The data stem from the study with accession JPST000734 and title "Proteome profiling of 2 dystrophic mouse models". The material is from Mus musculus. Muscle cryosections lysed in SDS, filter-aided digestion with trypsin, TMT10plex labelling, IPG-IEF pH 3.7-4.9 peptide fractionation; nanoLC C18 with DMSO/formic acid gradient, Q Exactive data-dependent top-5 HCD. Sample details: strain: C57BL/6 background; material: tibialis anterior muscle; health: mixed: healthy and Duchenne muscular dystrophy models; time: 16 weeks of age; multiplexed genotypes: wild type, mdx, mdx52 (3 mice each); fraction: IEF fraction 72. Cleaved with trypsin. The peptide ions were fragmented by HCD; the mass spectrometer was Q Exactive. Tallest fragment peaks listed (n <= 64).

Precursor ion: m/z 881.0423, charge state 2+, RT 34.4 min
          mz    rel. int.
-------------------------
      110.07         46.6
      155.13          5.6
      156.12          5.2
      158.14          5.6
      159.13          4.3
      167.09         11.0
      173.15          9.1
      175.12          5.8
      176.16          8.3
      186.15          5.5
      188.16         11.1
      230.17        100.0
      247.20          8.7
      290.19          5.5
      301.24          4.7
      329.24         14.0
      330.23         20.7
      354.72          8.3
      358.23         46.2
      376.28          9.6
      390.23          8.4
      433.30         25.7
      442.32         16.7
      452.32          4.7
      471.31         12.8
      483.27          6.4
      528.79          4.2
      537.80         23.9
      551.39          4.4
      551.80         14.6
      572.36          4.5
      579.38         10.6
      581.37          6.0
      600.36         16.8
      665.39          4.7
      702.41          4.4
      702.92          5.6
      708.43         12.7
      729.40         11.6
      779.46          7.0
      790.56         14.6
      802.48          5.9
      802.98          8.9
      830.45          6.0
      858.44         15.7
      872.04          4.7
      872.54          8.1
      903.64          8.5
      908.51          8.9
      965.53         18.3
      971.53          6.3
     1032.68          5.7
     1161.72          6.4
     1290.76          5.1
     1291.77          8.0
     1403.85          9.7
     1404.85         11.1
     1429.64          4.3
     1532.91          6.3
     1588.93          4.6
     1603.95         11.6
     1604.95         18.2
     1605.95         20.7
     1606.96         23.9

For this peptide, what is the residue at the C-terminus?
Lysine (K)

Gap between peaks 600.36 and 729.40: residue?
The interval measures 129.04 and matches glutamate (E), residue mass 129.04.

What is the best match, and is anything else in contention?
1. [TMT6plex]-QLEEEVK[TMT6plex]AK[TMT6plex] 99%

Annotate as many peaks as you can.
230.17 cleaved tag, 330.23 a1, 358.23 b1, 376.28 y1, 452.32 y4++, 471.31 b2, 572.36 a3, 581.37 y6++, 600.36 b3, 729.40 b4, 830.45 a5, 858.44 b5, 872.04 precursor-H2O++, 872.54 precursor-H2O++ M+1, 903.64 y4, 1032.68 y5, 1161.72 y6, 1290.76 y7, 1291.77 y7 M+1, 1403.85 y8, 1404.85 y8 M+1
Likely also present: [TMT6plex]-VLHEAEGHIVTC[Carbamidomethyl]ETNTGEVYR (3+, m/z 881.78): 175.12 y1, 442.32 b2, 579.38 b3, 708.43 b4, 779.46 b5, 908.51 b6, 965.53 b7